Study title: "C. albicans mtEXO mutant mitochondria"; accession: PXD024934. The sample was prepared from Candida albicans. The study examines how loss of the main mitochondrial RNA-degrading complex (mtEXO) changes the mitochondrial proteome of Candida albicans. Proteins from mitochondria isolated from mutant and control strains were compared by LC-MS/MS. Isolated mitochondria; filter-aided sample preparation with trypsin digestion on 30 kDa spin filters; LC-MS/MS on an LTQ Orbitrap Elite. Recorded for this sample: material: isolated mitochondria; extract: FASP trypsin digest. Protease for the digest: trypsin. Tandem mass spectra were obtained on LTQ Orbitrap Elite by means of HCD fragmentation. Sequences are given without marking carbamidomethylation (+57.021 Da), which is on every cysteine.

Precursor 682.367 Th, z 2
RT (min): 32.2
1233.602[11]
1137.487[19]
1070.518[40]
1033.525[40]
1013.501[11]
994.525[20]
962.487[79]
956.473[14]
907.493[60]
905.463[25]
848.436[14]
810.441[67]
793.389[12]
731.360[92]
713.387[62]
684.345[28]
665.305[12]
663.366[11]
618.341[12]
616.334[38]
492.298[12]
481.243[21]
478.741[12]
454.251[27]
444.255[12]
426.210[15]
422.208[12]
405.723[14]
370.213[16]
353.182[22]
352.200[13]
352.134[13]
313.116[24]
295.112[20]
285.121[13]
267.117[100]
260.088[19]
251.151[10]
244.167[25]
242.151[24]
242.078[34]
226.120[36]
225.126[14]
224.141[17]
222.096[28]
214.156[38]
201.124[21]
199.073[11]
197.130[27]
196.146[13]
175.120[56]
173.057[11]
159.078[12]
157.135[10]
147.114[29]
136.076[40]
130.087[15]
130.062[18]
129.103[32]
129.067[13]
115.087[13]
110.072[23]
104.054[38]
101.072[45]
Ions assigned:
ion	m/z
y(8)	810.44
y(7)	713.39
y(9)	907.49
a(1)	101.07
y(6)	616.33
a(2)	214.16
y(1)-18	129.10
y(1)	147.11
y(9)^2	454.25
b(2)	242.15
b(3)-17	353.18
y(10)	994.53
b(2)-18	224.14
b(3)	370.21
y(1)-17	130.09
y(8)^2	405.72
b(2)-17	225.13
b(3)-18	352.20
y(12)^2	618.34
Peptide matches:
1. QLQSPPPPPSSTK [0.99]
Mods: none; Calculated monoisotopic mass: 1362.7143 Da; Share of listed intensity explained: 33%; Bond coverage: 8 of 12